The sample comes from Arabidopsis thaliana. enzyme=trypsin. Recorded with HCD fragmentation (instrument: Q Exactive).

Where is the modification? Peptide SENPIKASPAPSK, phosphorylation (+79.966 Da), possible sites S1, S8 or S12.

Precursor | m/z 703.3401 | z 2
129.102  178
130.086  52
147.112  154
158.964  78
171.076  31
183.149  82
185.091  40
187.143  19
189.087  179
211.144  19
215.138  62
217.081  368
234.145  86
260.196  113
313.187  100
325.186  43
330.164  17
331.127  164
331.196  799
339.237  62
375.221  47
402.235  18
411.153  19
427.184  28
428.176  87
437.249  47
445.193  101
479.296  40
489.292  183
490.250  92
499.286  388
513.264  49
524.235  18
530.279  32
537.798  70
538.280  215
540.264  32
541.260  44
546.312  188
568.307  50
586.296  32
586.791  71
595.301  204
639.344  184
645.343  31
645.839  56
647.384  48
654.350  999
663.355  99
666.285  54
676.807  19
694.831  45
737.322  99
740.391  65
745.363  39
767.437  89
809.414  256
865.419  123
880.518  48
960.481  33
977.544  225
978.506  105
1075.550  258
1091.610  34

There is a fit between y(2) at 234.145, y(3) at 331.196 and y(5) at 499.286 and S8, and none between y(2) at 234.145, y(3) at 331.196 and y(5) at 499.286 and S12. b(2) at 217.081, y(10)++ at 538.280 and y(10) at 1075.550: consistent with S8, not with S1. SENPIKAS(ph)PAPSK, modified at S8.

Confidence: very strong, 99%
Peak assignments:
147.112 y(1) +K
234.145 y(2) +S
331.196 y(3) +P
402.235 y(4) +A
499.286 y(5) +P
666.285 y(6) +S(ph)
737.322 y(7) +A
865.419 y(8) +K
978.506 y(9) +I
1075.550 y(10) +P
538.280 y(10)++
595.301 y(11)++ +N
217.081 b(2) +SE
331.127 b(3) +N
428.176 b(4) +P
541.260 b(5) +I
740.391 b(7) +KA
129.102 y(1)-H2O
130.086 y(1)-NH3
313.187 y(3)-H2O
568.307 y(6)-H3PO4
639.344 y(7)-H3PO4
767.437 y(8)-H3PO4
880.518 y(9)-H3PO4
960.481 y(9)-H2O
489.292 y(10)-H3PO4++
1091.610 y(11)-H3PO4
546.312 y(11)-H3PO4++
586.296 y(11)-H2O++
586.791 y(11)-NH3++
411.153 b(4)-NH3
524.235 b(5)-NH3
809.414 b(8)-H3PO4
445.193 b(8)-H2O++
189.087 a(2)
513.264 a(5)
654.350 precursor-H3PO4++
694.831 precursor-NH3++
183.149 internal PI-CO
185.091 internal PS
211.144 internal PI
325.186 internal NPI
339.237 internal PIK